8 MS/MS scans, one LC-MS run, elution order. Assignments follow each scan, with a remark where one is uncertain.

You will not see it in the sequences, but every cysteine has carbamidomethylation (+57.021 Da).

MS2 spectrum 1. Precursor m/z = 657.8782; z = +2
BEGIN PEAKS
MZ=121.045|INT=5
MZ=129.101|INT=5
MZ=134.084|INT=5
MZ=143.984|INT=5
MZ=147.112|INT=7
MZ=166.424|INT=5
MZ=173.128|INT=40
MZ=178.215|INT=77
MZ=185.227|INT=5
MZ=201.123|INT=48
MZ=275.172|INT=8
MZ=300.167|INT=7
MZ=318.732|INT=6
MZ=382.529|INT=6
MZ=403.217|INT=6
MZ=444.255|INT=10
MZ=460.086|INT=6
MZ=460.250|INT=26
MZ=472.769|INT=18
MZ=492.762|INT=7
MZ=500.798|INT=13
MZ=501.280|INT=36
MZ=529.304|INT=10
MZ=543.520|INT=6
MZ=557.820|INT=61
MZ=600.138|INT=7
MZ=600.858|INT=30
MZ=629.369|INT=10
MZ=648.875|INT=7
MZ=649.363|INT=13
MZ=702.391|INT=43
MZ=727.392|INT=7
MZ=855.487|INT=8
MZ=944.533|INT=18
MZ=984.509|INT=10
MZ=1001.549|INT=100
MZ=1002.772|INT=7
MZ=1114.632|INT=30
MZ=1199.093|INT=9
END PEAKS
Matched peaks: 1001.55: y(7) | 557.82: y(8)++ | 201.12: b(2) | 702.39: y(5) | 173.13: a(2) | 501.28: y(7)++ | 1114.63: y(8) | 460.25: y(4) | 944.53: y(6) | 472.77: y(6)++ | 649.36: precursor-NH3++ | 984.51: y(7)-NH3 | 275.17: y(2) | 147.11: y(1) | 492.76: y(7)-NH3++ | 300.17: internal GK[GG] | 648.88: precursor-H2O++ | 129.10: y(1)-H2O
Rank 1: SLIGK[GG]K[GG]GQQK (90%)

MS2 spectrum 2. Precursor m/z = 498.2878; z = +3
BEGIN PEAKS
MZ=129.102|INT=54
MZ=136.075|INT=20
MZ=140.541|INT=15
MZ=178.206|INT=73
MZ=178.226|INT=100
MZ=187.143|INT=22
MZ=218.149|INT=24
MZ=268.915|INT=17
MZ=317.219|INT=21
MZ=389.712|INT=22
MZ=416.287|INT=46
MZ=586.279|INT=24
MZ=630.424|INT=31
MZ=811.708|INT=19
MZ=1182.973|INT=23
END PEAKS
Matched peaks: 129.10: y(1)-H2O | 416.29: y(4) | 630.42: y(6) | 218.15: y(2) | 317.22: y(3) | 136.08: Imm-Y
Rank 1: K[GG]QK[GG]SYTLVVAK (35%)

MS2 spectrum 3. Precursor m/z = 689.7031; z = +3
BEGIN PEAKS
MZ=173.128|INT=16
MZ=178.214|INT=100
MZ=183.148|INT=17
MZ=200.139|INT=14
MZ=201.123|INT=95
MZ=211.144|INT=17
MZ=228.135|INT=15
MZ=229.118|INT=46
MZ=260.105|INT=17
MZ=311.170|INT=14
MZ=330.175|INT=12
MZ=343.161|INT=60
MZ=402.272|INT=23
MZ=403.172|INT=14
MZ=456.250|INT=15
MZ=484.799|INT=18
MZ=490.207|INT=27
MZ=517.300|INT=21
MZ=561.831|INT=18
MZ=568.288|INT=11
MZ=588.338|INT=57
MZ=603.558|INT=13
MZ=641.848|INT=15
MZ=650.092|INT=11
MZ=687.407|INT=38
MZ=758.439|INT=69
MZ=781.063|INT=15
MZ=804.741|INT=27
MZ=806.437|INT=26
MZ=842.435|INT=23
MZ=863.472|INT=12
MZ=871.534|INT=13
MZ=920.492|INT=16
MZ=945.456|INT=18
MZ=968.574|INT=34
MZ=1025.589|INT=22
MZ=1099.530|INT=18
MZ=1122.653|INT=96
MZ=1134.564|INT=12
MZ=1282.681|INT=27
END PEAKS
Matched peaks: 1122.65: y(12) | 201.12: a(2) | 758.44: y(8) | 343.16: b(3) | 588.34: y(6) | 229.12: b(2) | 687.41: y(7) | 968.57: y(10) | 490.21: internal SK[GG]C | 1282.68: y(13) | 806.44: y(15)++ | 402.27: y(4) | 1025.59: y(11) | 517.30: y(5) | 945.46: b(7) | 561.83: y(12)++ | 1099.53: b(9) | 484.80: y(10)++ | 211.14: internal PL | 183.15: internal PL-CO | 173.13: y(3)++ | 456.25: b(4) | 641.85: y(13)++ | 228.14: internal LN | 200.14: internal LN-CO | 871.53: y(9) | 330.18: internal SK[GG]
Rank 1: DLNLSK[GG]CPGPLAVAN[Deamidated]GVVK (30%)

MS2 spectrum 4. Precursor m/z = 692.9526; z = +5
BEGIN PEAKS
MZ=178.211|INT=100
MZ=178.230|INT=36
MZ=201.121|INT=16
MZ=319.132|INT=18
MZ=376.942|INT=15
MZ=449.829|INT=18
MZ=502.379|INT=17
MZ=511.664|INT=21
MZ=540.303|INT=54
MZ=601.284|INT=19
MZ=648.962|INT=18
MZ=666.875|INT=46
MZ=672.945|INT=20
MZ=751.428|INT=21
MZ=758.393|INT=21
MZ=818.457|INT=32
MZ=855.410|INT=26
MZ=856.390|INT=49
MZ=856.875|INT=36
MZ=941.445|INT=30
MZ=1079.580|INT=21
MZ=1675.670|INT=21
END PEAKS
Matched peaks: 540.30: y(8)++ | 856.39: b(15)++ | 666.88: y(11)++ | 818.46: y(14)++ | 941.45: b(17)++
Rank 1: GPHFNPSAIHNFYDNIGFVGPVPPK[GG]PKDQR as its M+1 isotope (40%); alternatively GPHFNPSAIHNFYDNIGFVGPVPPKPK[GG]DQR as its M+1 isotope (20%)
The site of the modification is ambiguous.

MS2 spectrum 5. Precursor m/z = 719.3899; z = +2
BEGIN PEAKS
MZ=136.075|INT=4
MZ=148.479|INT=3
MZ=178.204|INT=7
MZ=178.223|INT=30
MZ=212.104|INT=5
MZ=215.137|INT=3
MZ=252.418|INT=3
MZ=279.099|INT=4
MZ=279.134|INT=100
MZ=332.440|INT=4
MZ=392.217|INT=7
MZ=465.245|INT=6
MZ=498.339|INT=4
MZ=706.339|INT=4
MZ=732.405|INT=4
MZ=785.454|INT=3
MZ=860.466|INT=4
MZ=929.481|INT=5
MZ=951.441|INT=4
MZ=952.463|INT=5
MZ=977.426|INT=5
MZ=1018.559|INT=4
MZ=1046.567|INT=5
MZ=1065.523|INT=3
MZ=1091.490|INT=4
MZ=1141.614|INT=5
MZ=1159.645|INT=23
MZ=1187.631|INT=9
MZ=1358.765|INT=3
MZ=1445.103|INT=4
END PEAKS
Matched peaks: 279.13: y(2) | 1159.65: b(10) | 392.22: y(3) | 465.25: b(8)-H2O++ | 929.48: b(8)-H2O | 1046.57: b(9) | 860.47: b(7) | 732.41: b(6) | 136.08: Imm-Y
Rank 1: SK[GG]GVFVQSVLPY (75%)

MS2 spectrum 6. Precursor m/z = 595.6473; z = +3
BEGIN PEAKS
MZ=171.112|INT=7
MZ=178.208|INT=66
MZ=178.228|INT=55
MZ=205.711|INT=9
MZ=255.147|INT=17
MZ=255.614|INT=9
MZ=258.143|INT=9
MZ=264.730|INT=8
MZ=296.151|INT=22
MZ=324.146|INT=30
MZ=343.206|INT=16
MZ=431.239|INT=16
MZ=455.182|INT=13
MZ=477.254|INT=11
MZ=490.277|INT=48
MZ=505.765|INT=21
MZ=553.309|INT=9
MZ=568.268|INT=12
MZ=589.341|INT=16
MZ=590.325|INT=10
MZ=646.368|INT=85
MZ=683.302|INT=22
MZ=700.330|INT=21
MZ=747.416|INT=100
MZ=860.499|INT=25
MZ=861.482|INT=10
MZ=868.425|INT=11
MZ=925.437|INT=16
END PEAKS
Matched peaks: 747.42: y(7) | 646.37: y(6) | 490.28: y(4) | 324.15: b(2) | 860.50: y(8) | 683.30: b(5) | 296.15: a(2) | 255.15: y(2)-NH3 | 925.44: b(6) | 343.21: y(3) | 589.34: y(5) | 455.18: b(3) | 568.27: b(4) | 258.14: internal TGV
Rank 1: HWMLDK[GG]LTGVFAPR (99%)

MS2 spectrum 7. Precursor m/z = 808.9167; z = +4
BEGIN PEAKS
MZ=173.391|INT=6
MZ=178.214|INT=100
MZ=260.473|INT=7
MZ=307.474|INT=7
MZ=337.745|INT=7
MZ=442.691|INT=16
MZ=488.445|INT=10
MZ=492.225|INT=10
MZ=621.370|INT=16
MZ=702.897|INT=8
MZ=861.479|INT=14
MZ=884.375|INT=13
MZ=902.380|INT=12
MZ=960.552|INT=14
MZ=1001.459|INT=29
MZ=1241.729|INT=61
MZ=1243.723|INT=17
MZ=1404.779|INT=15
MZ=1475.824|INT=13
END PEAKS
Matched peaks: 1241.73: y(10) | 1001.46: b(8) | 621.37: y(10)++ | 442.69: b(7)-H2O++ | 1404.78: y(11) | 861.48: y(6) | 960.55: y(7) | 1475.82: y(12) | 884.38: b(7)-H2O | 902.38: b(7) | 492.23: b(8)-H2O++ | 702.90: y(11)++
Rank 1: K[GG]EEENASVIDSAELQAYPALVVEK[GG]MLK (35%)

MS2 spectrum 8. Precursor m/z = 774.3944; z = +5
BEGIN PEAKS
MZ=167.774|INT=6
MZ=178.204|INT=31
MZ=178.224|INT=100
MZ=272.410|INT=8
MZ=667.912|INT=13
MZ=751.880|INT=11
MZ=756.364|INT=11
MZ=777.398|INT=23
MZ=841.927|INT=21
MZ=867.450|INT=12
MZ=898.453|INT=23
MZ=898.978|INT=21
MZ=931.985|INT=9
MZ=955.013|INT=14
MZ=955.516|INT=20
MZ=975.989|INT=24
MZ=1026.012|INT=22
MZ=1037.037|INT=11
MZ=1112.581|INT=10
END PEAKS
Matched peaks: 898.45: y(15)++ | 777.40: y(13)++ | 841.93: y(14)++ | 955.52: y(16)++ M+1 | 955.01: y(16)++ | 751.88: b(12)++
Rank 1: QEVKEK[GG]EADFLAQEAQLLEELEASHITEQQLR as its M+1 isotope (30%); alternatively QEVK[GG]EKEADFLAQEAQLLEELEASHITEQQLR as its M+1 isotope (30%)
The site of the modification is ambiguous.

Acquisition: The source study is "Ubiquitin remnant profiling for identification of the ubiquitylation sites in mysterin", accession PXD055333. The sample originates from Homo sapiens. Conditions of this sample: strain: HEK293T; material: cells; genotype: mysterin wild type overexpression; extract: K-ε-GG ubiquitin remnant peptide enrichment. The protease here was trypsin. Data were collected with HCD fragmentation on Orbitrap Fusion Lumos.